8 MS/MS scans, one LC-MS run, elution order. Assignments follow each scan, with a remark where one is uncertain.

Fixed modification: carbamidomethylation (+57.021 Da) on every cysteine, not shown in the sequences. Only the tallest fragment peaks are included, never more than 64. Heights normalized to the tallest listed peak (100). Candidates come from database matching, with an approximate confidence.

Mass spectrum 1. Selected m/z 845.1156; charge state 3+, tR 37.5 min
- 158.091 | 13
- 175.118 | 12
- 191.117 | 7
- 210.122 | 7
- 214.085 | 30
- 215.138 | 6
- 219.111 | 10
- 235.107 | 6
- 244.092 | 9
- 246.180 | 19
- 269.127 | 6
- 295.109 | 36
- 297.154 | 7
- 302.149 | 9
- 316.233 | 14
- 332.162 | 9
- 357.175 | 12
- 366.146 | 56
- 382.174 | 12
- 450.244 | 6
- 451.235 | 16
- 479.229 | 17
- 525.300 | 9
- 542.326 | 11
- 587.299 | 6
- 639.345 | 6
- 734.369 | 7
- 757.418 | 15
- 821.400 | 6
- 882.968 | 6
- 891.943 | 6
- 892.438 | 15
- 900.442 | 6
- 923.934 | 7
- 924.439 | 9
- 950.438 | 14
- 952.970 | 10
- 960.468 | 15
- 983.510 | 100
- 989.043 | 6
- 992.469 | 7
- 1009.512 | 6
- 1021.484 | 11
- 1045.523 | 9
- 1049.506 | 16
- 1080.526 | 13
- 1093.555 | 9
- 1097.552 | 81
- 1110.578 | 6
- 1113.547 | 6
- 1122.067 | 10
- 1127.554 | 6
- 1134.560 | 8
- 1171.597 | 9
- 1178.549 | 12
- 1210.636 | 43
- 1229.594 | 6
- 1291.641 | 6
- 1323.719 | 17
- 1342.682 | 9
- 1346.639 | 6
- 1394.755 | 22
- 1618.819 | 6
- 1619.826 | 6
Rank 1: NAKNELVEAVEVRTEDTIYLVK - 60%; something unlisted - 40%
Assigned peaks:
y2 246.180
y15++ 882.968
y17++ 989.043
y19++ 1110.578
b3-NH3 297.154
a2 158.091

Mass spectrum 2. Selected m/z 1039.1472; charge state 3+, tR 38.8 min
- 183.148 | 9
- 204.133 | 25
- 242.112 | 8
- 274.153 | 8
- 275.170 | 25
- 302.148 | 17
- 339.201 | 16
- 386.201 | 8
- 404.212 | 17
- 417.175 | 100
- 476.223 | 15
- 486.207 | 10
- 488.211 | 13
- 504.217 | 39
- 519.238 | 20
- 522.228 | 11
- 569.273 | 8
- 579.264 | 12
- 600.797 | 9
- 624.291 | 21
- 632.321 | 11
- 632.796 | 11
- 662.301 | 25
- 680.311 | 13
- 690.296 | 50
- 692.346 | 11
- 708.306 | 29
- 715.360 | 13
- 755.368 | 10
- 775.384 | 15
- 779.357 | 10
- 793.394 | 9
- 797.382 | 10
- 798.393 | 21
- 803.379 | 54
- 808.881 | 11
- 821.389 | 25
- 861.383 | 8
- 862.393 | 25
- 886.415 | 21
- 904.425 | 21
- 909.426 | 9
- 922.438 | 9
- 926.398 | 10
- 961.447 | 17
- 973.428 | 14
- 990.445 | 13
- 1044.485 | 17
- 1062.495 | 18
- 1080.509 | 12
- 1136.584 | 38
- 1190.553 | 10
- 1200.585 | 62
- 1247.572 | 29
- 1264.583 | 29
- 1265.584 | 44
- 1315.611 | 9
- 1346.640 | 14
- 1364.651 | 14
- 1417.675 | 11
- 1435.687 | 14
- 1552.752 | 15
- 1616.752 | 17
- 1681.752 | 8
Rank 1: EPASHWITGTQGVAPGFDPLQM[Oxidation]M[Oxidation]IDEAGK - 99%
PTMs: oxidation on M22 and oxidation on M23; Molecular formula: C136H207N35O45S2; Calculated mass: 3114.4427 Da; Cleavages seen: 16 of 28; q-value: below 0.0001
Assigned peaks:
y2 204.133
y3 275.170
y4 404.212
y5 519.238
y6 632.321
y7 779.357
y8 926.398
y11 1264.583
y11++ 632.796
b5 522.228
b6 708.306
b7 821.389
b8 922.438
b10 1080.509
b12 1265.584
b13 1364.651
b14 1435.687
y4-H2O 386.201
y7-CH4SO 715.360
y8-CH4SO 862.393
y9-CH4SO 990.445
y11-CH4SO 1200.585
y11-CH4SO++ 600.797
y12-CH4SO 1315.611
y15-CH4SO 1616.752
b5-H2O 504.217
b6-H2O 690.296
b7-H2O 803.379
b8-H2O 904.425
b9-H2O 961.447
b10-H2O 1062.495
b11-H2O 1190.553
b12-H2O 1247.572
b12-H2O++ 624.291
b13-H2O 1346.640
b14-H2O 1417.675
a6 680.311
a7 793.394
PGF internal 302.148
PLQ internal 339.201
PGFD internal 417.175
PASHW internal 579.264
PASHWI internal 692.346

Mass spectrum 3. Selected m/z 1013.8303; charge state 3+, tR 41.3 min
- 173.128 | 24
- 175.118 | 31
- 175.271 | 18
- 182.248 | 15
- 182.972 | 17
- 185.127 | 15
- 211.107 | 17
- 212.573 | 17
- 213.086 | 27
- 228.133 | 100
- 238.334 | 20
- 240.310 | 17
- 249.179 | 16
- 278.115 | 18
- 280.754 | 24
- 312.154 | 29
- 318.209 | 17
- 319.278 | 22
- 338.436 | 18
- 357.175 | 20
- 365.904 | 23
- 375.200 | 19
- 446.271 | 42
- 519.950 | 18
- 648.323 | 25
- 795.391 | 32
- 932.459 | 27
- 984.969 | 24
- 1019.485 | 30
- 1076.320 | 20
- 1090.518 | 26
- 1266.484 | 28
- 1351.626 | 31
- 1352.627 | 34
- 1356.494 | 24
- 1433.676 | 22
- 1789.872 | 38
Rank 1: INLEWTEINHPDILFNASHFSDGTLR - 90%
PTMs: none; Molecular formula: C137H203N37O42; Calculated mass: 3038.4886 Da; Cleavages seen: 10 of 25; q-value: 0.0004
Assigned peaks:
y1 175.118
y4 446.271
y6 648.323
y7 795.391
y8 932.459
y9 1019.485
y10 1090.518
y12 1351.626
y16 1789.872
b2 228.133
b2-NH3 211.107
PD internal 213.086
NLE internal 357.175
LFN internal 375.200
y12 isotope 1352.627

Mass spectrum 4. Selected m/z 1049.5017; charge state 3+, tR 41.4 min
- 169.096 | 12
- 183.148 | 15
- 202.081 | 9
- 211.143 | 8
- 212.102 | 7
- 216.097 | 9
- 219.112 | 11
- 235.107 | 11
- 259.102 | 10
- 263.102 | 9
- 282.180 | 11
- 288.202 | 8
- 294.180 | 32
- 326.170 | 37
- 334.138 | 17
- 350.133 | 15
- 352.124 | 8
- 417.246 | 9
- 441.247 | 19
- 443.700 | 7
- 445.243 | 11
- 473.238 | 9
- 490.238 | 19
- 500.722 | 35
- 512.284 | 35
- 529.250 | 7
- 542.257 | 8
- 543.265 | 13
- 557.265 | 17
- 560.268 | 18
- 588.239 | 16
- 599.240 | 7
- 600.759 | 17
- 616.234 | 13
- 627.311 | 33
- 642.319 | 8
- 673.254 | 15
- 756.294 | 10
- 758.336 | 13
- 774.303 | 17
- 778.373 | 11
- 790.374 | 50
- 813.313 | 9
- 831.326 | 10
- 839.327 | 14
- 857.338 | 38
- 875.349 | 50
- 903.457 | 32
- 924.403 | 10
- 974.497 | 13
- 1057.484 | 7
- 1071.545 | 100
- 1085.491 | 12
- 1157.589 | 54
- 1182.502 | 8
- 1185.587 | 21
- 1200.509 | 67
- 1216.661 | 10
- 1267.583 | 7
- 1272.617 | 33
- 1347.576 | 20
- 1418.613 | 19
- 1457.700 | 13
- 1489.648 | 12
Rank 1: RAFDMHQNLIGLSNYNDPQSWLEEIR - 90%
PTMs: none; Molecular formula: C138H208N40O43S; Calculated mass: 3145.5040 Da; Cleavages seen: 10 of 25; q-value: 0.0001
Assigned peaks:
y2 288.202
y3 417.246
y9 1157.589
y10 1272.617
b4 490.238
b6 758.336
b7++ 443.700
b8++ 500.722
b9++ 557.265
b11++ 642.319
Probable co-eluting peptide: FEDSHGTTPIDFAASNGQSNPALYDAFFK (3+, m/z 1049.81): y2 294.180, y3 441.247, y4 512.284, b5 616.234, y5 627.311, b6 673.254, b7 774.303, y6 790.374, b8 875.349, y7 903.457, y8 974.497, y9 1071.545, b10 1085.491, y10 1185.587, b11 1200.509, b12 1347.576, b13 1418.613, y13 1457.700, b14 1489.648

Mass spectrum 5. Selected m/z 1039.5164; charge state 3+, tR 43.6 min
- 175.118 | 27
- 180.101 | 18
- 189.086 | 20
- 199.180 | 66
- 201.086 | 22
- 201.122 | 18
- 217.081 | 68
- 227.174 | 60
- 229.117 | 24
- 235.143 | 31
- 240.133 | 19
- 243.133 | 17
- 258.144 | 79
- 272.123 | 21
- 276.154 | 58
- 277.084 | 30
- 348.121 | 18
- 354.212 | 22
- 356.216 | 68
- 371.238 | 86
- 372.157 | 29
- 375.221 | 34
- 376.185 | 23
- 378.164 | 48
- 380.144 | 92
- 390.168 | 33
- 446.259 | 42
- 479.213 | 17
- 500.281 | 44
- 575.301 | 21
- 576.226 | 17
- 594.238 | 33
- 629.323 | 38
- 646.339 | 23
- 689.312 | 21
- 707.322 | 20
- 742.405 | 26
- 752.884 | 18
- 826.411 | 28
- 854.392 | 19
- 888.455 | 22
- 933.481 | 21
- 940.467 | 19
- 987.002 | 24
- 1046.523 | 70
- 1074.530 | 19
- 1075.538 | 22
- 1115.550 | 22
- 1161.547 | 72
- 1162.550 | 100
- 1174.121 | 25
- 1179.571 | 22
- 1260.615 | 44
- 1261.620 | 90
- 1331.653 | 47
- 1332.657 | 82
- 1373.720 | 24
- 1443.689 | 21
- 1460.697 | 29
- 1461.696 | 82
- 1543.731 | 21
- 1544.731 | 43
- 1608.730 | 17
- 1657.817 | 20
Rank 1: TDYVDLFLLHRPSPLM[Oxidation]QADEIAEAVEK - 99%
PTMs: oxidation on M16; Molecular formula: C139H218N34O45S; Calculated mass: 3115.5536 Da; Cleavages seen: 16 of 26; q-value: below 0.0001
Assigned peaks:
y2 276.154
y3 375.221
y4 446.259
y5 575.301
y6 646.339
y8 888.455
y10 1074.530
y19++ 1075.538
b2 217.081
b3 380.144
b4 479.213
b5 594.238
b6 707.322
b7 854.392
b11 1373.720
b20++ 1179.571
y2-H2O 258.144
b5-H2O 576.226
b6-H2O 689.312
a2 189.086
AEA internal 272.123
DLF internal 376.185
DYV internal 378.164

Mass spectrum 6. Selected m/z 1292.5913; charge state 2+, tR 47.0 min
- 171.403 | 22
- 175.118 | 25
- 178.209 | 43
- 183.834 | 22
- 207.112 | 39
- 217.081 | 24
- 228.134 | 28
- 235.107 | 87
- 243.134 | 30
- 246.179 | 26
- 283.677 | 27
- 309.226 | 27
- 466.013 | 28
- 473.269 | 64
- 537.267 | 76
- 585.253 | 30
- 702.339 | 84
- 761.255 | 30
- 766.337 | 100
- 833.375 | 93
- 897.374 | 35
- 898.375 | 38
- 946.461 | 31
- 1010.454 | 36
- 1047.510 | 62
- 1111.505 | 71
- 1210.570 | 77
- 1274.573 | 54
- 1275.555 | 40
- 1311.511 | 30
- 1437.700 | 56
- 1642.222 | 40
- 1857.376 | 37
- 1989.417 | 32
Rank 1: YALDTESGFVNLYTLMGGDGSM[Oxidation]VK - 90%
PTMs: oxidation on M22; Molecular formula: C113H174N26O39S2; Calculated mass: 2583.1873 Da; Cleavages seen: 8 of 23; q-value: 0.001
Assigned peaks:
y2 246.179
y5 537.267
y8 766.337
y9 897.374
y10 1010.454
y11 1111.505
y12 1274.573
b2 235.107
y5-CH4SO 473.269
y8-CH4SO 702.339
y9-CH4SO 833.375
y10-CH4SO 946.461
y11-CH4SO 1047.510
y12-CH4SO 1210.570
y14-CH4SO 1437.700
a2 207.112
y9 isotope 898.375

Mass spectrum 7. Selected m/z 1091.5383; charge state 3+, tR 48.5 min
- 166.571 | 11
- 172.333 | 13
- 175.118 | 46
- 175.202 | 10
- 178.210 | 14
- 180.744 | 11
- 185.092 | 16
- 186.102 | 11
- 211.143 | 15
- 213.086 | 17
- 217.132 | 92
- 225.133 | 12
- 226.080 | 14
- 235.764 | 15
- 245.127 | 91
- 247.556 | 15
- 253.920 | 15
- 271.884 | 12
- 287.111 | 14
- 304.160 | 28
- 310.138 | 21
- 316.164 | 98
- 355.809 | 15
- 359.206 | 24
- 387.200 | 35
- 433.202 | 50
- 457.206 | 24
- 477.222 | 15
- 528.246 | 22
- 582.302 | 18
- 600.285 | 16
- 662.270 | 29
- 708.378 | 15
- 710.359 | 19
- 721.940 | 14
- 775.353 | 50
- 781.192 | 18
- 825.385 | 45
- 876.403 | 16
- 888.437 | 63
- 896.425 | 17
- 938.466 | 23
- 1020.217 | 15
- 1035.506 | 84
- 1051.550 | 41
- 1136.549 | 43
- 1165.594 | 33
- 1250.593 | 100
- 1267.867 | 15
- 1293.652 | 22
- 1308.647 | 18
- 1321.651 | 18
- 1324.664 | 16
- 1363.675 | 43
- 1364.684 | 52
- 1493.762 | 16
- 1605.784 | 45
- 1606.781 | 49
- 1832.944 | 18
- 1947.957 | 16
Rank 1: ETPFAAPISFHQDLINQLNTFILNDEER - 90%
PTMs: none; Molecular formula: C147H222N38O47; Calculated mass: 3271.6150 Da; Cleavages seen: 11 of 27; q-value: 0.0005
Assigned peaks:
y1 175.118
y2 304.160
y3 433.202
y5 662.270
y6 775.353
y7 888.437
y8 1035.506
y9 1136.549
y10 1250.593
y11 1363.675
y13 1605.784
b2-H2O 213.086
b3-H2O 310.138
b4-H2O 457.206
b5-H2O 528.246
PFA internal 316.164
PFAA internal 387.200
PISFH internal 582.302
PISFHQ internal 710.359
y11 isotope 1364.684
y13 isotope 1606.781

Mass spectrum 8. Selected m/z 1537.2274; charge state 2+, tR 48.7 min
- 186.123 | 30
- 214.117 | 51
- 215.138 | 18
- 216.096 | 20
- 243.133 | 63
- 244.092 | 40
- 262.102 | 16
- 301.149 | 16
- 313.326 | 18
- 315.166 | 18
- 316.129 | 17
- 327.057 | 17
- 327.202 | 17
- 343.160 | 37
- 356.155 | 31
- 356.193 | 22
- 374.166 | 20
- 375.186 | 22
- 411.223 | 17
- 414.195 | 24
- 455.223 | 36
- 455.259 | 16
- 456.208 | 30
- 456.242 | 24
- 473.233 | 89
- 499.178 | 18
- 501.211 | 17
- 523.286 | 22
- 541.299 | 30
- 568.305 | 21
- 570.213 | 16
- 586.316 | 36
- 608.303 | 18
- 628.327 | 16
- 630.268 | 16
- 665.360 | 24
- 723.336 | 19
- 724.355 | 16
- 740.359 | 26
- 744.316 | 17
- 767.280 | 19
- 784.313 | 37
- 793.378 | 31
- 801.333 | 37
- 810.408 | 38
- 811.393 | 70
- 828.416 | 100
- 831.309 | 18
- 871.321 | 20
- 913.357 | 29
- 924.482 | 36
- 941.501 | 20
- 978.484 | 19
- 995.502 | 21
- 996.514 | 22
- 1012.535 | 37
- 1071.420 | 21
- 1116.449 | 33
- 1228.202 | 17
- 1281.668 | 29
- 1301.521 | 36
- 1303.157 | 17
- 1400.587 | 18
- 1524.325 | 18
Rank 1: SATNVLGNALATSVVGQWEGNDTAENVIEN - 90%
PTMs: none; Molecular formula: C129H205N37O50; Calculated mass: 3072.4636 Da; Cleavages seen: 8 of 29; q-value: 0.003
Assigned peaks:
y2 262.102
y3 375.186
b4 374.166
b5 473.233
b6 586.316
b9 828.416
b10 941.501
b11 1012.535
y2-H2O 244.092
y4-H2O 456.242
b4-H2O 356.155
b5-H2O 455.223
b5-NH3 456.208
b6-H2O 568.305
b8-NH3 740.359
b9-H2O 810.408
b9-NH3 811.393
b10-NH3 924.482
b11-NH3 995.502
b14-H2O 1281.668
NV-CO internal 186.123
NV internal 214.117
IE-CO internal 215.138
TN internal 216.096
IE internal 243.133
TNV internal 315.166
WE internal 316.129
NVL internal 327.202
ENV internal 343.160
LGNA internal 356.193
AENV internal 414.195
GQWE internal 501.211

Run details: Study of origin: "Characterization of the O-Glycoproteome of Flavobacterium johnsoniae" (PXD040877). Material from Flavobacterium johnsoniae UW101 was analysed. Sample details: strain: UW101; material: soluble fraction; extract: SDS-PAGE gel bands, trypsin digest. Proteolysis: trypsin. Data acquired on Orbitrap Fusion Lumos.